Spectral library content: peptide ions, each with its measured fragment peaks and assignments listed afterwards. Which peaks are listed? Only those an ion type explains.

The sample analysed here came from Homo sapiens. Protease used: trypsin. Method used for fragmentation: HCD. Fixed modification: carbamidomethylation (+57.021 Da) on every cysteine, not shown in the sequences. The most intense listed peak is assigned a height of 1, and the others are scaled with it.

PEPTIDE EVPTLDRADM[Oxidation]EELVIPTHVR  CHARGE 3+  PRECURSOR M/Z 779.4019
<peaks>
MZ=171.113, height=0.032, annotation=internal PT-CO
MZ=175.119, height=0.044, annotation=y1+
MZ=199.108, height=0.035, annotation=internal PT
MZ=201.123, height=0.404, annotation=a2+
MZ=211.108, height=0.036, annotation=b2-H2O+
MZ=213.159, height=0.022, annotation=internal LV
MZ=229.119, height=0.089, annotation=b2+
MZ=305.177, height=0.148, annotation=y5++
MZ=361.720, height=0.050, annotation=y6++
MZ=411.248, height=0.029, annotation=y3+
MZ=427.219, height=0.027, annotation=b4+
MZ=512.297, height=0.043, annotation=y4+
MZ=591.337, height=0.026, annotation=y5-H2O+
MZ=592.319, height=0.036, annotation=y5-NH3+
MZ=609.347, height=1.000, annotation=y5+
MZ=701.812, height=0.051, annotation=b12++
MZ=703.368, height=0.059, annotation=y18+++
MZ=703.701, height=0.094, annotation=y18+++ 13C
MZ=722.431, height=0.344, annotation=y6+
MZ=758.349, height=0.044, annotation=b13++
MZ=821.499, height=0.247, annotation=y7+
MZ=898.954, height=0.029, annotation=y15++
MZ=934.586, height=0.114, annotation=y8+
MZ=955.492, height=0.025, annotation=y16++
MZ=955.996, height=0.056, annotation=y16++ 13C
MZ=1006.025, height=0.040, annotation=y17++
MZ=1006.520, height=0.071, annotation=y17++ 13C
MZ=1022.549, height=0.168, annotation=y18-CH4SO++
MZ=1023.046, height=0.232, annotation=y18-CH4SO++ 13C
MZ=1046.041, height=0.049, annotation=y18-NH3++
MZ=1054.546, height=0.360, annotation=y18++
MZ=1055.046, height=0.542, annotation=y18++ 13C
MZ=1063.624, height=0.024, annotation=y9+
MZ=1384.605, height=0.029, annotation=b12-H2O+
MZ=1385.613, height=0.033, annotation=b12-H2O+ 13C
MZ=1402.625, height=0.025, annotation=b12+
MZ=1403.624, height=0.026, annotation=b12+ 13C
MZ=1515.693, height=0.025, annotation=b13+
</peaks>
Reliability: 99%

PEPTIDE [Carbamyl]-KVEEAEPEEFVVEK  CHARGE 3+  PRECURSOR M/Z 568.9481
<peaks>
MZ=102.055, height=0.862, annotation=imm E
MZ=120.081, height=0.997, annotation=imm F
MZ=129.102, height=1.000, annotation=y1-H2O+
MZ=130.086, height=0.417, annotation=y1-NH3+
MZ=147.113, height=0.762, annotation=y1+
MZ=258.144, height=0.278, annotation=y2-H2O+
MZ=276.155, height=0.201, annotation=y2+
MZ=375.224, height=0.331, annotation=y3+
MZ=429.199, height=0.119, annotation=internal VEEA
MZ=474.292, height=0.130, annotation=y4+
MZ=488.752, height=0.637, annotation=y8++
MZ=503.210, height=0.144, annotation=internal PEEF
MZ=529.259, height=0.119, annotation=b4+
MZ=600.297, height=0.166, annotation=b5+
MZ=621.360, height=0.182, annotation=y5+
MZ=750.402, height=0.301, annotation=y6+
MZ=879.446, height=0.329, annotation=y7+
MZ=976.498, height=0.295, annotation=y8+
</peaks>
Reliability: 99%

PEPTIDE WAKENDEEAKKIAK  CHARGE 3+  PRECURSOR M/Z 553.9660
<peaks>
MZ=129.103, height=1.000, annotation=y1-H2O+
MZ=130.087, height=0.132, annotation=y1-NH3+
MZ=147.114, height=0.185, annotation=y1+
MZ=159.092, height=0.709, annotation=imm W
MZ=200.141, height=0.166, annotation=y2-H2O+
MZ=218.151, height=0.192, annotation=y2+
MZ=230.130, height=0.315, annotation=a2+
MZ=258.125, height=0.153, annotation=b2+
MZ=329.736, height=0.153, annotation=y6++
MZ=331.237, height=0.138, annotation=y3+
MZ=385.252, height=0.080, annotation=y7-H2O++
MZ=441.320, height=0.130, annotation=y4-H2O+
MZ=449.773, height=0.188, annotation=y8-H2O++
MZ=458.777, height=0.214, annotation=y8++
MZ=459.332, height=0.163, annotation=y4+
MZ=515.271, height=0.091, annotation=b4+
MZ=547.961, height=0.435, annotation=p-H2O+++
MZ=548.292, height=0.717, annotation=p-NH3+++
MZ=587.430, height=0.107, annotation=y5+
MZ=628.831, height=0.386, annotation=y11-H2O++
MZ=637.836, height=0.389, annotation=y11++
MZ=658.466, height=0.186, annotation=y6+
MZ=665.337, height=0.082, annotation=b11++
MZ=692.880, height=0.163, annotation=y12-H2O++
MZ=693.379, height=0.194, annotation=y12-NH3++
MZ=701.885, height=0.600, annotation=y12++
MZ=727.307, height=0.100, annotation=b6-NH3+
MZ=728.396, height=0.123, annotation=y13-H2O++
MZ=728.893, height=0.166, annotation=y13-NH3++
MZ=737.402, height=0.607, annotation=y13++
MZ=744.343, height=0.125, annotation=b6+
MZ=757.394, height=0.141, annotation=b13++
MZ=757.890, height=0.178, annotation=b13++ 13C
MZ=787.513, height=0.111, annotation=y7+
</peaks>
Reliability: 99%